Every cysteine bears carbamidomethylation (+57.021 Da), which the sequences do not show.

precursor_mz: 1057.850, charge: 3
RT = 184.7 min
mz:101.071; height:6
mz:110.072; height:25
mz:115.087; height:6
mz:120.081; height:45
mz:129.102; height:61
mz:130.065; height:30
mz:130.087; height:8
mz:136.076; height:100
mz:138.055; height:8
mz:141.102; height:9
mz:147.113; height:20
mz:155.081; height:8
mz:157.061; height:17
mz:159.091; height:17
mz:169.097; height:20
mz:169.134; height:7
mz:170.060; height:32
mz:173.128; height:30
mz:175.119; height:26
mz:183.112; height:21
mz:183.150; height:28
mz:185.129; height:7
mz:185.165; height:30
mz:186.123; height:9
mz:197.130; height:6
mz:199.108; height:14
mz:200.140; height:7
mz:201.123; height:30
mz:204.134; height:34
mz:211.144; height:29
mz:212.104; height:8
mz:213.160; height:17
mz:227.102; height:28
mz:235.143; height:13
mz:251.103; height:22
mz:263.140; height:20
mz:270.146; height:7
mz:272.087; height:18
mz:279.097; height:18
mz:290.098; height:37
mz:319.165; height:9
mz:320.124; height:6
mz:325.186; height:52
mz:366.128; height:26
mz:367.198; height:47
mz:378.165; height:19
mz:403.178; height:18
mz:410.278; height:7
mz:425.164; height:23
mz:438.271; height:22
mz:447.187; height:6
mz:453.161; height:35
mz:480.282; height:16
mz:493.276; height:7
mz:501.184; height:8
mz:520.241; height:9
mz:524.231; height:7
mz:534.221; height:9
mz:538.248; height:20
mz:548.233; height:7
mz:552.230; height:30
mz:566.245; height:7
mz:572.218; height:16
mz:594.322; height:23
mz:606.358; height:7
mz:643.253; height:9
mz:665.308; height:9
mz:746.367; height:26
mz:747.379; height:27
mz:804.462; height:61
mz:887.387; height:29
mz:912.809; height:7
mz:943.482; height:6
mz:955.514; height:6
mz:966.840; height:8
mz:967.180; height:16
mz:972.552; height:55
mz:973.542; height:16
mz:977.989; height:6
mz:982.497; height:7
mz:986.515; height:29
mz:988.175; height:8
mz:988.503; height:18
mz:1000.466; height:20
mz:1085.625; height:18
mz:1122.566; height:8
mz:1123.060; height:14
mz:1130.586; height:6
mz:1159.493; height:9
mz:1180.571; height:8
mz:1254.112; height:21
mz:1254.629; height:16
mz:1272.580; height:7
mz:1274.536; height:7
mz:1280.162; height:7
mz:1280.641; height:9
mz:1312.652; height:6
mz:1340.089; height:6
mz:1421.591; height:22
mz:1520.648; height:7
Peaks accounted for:
y(1): 147.113
y(2): 204.134
y(3): 367.198
y(4): 480.282
y(5): 594.322
y(7): 804.462
y(9): 972.552
y(10): 1085.625
y(17)^2+: 986.515
y(20)^2+: 1123.060
y(21)^2+: 1180.571
y(22)^2+: 1254.112
b(2): 201.123
b(4): 403.178
b(5): 566.245
b(6): 665.308
y(1)-H2O: 129.102
y(1)-NH3: 130.087
y(2)-H2O: 186.123
y(17)-NH3^2+: 977.989
b(2)-H2O: 183.112
b(3)-H2O: 270.146
b(5)-H2O: 548.233
a(2): 173.128
a(5): 538.248
int. SSD-H2O: 272.087
int. SSD: 290.098
int. FDG: 320.124
int. PLN: 325.186
int. SDY: 366.128
int. DYV: 378.165
int. PLNL: 438.271
int. SSDY: 453.161
int. PAPLN: 493.276
int. PAPLNL: 606.358
imm(F): 120.081
imm(Y): 136.076
Proposed sequence: ISSDYVFDGTN[Deamidated]PPYREEDIPAPLNLYGK
Probability correct: 0.75
Not ruled out: ISSDYVFDGTNPPYREEDIPAPLNLYGK at M+1 0.15
Protein match: Methionine adenosyltransferase 2 subunit beta (MAT2B, Q9NZL9)
Species: Homo sapiens

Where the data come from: Source species: Homo sapiens. How were the ions fragmented? By HCD.